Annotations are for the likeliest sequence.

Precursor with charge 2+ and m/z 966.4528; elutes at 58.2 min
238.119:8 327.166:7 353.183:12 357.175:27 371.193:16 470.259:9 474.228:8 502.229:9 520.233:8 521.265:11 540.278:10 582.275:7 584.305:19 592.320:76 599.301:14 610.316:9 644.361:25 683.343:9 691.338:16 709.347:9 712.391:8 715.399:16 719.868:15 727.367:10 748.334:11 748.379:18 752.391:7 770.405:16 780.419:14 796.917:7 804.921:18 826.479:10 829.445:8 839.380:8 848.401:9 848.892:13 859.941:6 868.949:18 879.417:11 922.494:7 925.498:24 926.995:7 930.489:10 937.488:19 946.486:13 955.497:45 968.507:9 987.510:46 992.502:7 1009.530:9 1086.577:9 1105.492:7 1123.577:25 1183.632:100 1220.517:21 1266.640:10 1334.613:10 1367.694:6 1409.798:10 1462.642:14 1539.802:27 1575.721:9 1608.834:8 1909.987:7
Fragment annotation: 357.175 [b3] | 1220.517 [y10] | 599.301 [b5] | 1462.642 [y12] | 748.334 [y6] | 470.259 [b4] | 1575.721 [y13] | 712.391 [b6] | 520.233 [y4] | 1105.492 [y9] | 582.275 [b5-NH3]
Best candidate: LDQLELDDLELDEDEK
Assignment confidence: strong
Formula: C81H130N18O36
Bonds covered: 7 of 15
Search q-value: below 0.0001
Neutral mass: 1930.891 Da
Order taken from the database: L1-Q3, D8-E10, L11-D12, E13-K16
Another precursor seems to contribute: KEPSAAPVAASNPFAGIQLVPTTAPASTPVGTNAPLAESK [z=4] - 584.305 [b6] | 644.361 [y6] | 715.399 [y7] | 780.419 [b8] | 829.445 [y8] | 922.494 [b10] | 930.489 [y9] | 987.510 [y10] | 1009.530 [b11] | 1086.577 [y11] | 1123.577 [b12] | 1183.632 [y12] | 1367.694 [b14] | 1539.802 [y16] | 1608.834 [b17] | 1909.987 [y20]

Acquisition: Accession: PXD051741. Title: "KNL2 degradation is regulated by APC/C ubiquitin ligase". organism=Arabidopsis thaliana. Recorded for this sample: extract: IgG bead affinity purification, in-gel tryptic digest. Digestion of the proteins employed trypsin. The mass spectrometer was maXis.